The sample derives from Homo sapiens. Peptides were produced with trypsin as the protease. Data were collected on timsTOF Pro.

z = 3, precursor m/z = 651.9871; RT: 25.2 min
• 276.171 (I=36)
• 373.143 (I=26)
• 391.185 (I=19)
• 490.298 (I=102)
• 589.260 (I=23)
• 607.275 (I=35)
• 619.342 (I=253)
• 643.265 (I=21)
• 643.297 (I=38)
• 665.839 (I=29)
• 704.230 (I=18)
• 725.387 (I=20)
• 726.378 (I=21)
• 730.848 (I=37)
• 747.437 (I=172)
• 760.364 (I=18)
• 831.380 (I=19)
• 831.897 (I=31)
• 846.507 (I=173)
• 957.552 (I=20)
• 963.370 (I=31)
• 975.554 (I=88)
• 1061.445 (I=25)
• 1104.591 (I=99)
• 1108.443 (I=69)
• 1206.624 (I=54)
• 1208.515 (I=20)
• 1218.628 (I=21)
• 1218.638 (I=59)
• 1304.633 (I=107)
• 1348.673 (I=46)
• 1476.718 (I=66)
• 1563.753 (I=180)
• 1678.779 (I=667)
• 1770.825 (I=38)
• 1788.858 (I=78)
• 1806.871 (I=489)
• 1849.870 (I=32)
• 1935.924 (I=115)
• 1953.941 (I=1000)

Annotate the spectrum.
b2 (276.17) | y4 (490.30) | b5-H2O (589.26) | b5 (607.28) | y5 (619.34) | y6 (747.44) | y14-NH3^2 (831.38) | y7 (846.51) | y8 (975.55) | y9 (1104.59) | b9 (1108.44) | y10 (1218.63) | y12 (1476.72) | y13 (1563.75) | y14 (1678.78) | y15-H2O (1788.86) | y15 (1806.87) | precursor (1953.94)

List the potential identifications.
* FKDSEENEEVKETTLR: very strong, 99%

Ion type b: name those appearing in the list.
b2, b5 and b9.

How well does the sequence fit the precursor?
Calculation gives m/z 651.9848, hence an error of +3.5 ppm.

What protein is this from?
Cyclin-dependent kinase-like 5 (CDKL5, O76039), residues 44 to 59.

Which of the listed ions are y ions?
y4, y5, y6, y7, y8, y9, y10, y12, y13, y14 and y15.